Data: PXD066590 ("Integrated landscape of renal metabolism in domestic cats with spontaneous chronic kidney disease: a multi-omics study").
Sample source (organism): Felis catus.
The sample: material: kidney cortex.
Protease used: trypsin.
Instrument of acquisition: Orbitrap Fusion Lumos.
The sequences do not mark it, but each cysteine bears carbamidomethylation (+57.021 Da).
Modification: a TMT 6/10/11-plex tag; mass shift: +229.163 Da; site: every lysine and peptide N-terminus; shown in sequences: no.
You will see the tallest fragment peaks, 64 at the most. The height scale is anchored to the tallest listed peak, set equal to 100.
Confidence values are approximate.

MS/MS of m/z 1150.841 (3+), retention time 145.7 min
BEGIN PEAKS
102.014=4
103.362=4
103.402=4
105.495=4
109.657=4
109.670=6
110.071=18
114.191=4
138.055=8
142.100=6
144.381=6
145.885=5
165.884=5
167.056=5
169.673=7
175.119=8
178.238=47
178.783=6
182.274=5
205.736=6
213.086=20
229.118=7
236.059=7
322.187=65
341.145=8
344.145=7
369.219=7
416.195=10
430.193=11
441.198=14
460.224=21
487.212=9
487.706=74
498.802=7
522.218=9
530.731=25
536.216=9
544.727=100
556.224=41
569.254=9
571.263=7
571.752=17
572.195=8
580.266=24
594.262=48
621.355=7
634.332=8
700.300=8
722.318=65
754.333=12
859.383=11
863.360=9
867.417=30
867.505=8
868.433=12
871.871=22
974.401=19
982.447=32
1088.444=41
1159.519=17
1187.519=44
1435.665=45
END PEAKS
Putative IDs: {"DDFDHDNVPDIDDICPENIDISETDFR": "99%"}
Modifications: only the fixed ones
Formula: C143[13C]4H217N36[15N]O57S
Monoisotopic mass: 3449.5044 Da
Share of listed intensity explained: 73%
Cleavages seen: 14 of 26
From protein: Thrombospondin 1 (THBS1, A0ABI7YQD1)
Taxon: Felis catus
Observed mass: 3449.501 Da
Order not fixed by the main ion series: D1-D2, F3-D4, P9-D10, I11-D13, I14-C15, P16-I19, S22-D25
Fragment assignments: 110.071 H immonium, 175.119 y1, 213.086 internal PD, 229.118 internal DI, 322.187 y2, 341.145 internal PEN, 344.145 internal DID, 430.193 b5²⁺, 441.198 internal PDID, 460.224 b2, 487.706 b6²⁺, 536.216 b7-NH3²⁺, 544.727 b7²⁺, 556.224 internal PDIDD, 569.254 internal PENID, 594.262 b8²⁺, 700.300 b10²⁺, 722.318 b4, 754.333 y6, 859.383 b5, 863.360 b13-NH3²⁺, 867.417 y7, 871.871 b13²⁺, 974.401 b6, 982.447 y8, 1088.444 b7, 1159.519 a8, 1187.519 b8, 1435.665 y12